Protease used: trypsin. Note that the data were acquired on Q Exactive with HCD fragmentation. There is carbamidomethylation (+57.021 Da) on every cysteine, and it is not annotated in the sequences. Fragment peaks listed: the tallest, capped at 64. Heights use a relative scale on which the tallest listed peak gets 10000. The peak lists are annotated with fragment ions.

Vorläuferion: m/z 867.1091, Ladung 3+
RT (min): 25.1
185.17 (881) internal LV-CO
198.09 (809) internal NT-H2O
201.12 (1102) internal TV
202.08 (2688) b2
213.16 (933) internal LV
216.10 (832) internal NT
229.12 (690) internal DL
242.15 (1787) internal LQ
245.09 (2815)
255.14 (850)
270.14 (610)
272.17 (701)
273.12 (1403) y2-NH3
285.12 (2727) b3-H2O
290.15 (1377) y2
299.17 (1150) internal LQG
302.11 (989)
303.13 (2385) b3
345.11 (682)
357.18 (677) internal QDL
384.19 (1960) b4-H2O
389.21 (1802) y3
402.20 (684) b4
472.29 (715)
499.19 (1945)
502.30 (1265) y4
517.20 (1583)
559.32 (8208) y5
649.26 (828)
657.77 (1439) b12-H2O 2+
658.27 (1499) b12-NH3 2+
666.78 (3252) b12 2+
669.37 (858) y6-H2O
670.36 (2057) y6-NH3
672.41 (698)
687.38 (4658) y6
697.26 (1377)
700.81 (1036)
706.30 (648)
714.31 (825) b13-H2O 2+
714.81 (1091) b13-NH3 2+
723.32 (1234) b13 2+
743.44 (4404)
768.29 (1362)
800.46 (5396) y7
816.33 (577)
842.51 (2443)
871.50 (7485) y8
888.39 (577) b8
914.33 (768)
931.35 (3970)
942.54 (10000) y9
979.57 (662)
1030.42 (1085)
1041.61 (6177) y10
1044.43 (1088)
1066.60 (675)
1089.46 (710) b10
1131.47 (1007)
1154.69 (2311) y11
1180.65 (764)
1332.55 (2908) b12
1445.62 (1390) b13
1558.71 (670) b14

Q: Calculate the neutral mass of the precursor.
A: A neutral mass of 2598.305 Da follows from (m/z − 1.00728) × 3.

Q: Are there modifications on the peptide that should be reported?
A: No modifications to list.

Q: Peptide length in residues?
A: Residue count: 24.

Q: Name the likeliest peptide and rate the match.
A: SNTVYAHDSNQDLLVAALQGLVDR
Confidence in the match: 99%

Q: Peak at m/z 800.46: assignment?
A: The ion at m/z 800.46 is y7, corresponding to the last 7 residues (LQGLVDR), charge 1+.

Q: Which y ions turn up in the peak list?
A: y2, y3, y4, y5, y6, y7, y8, y9, y10 and y11.

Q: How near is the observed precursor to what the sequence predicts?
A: The mass error is +0.6 ppm, as the calculated m/z is 867.1085.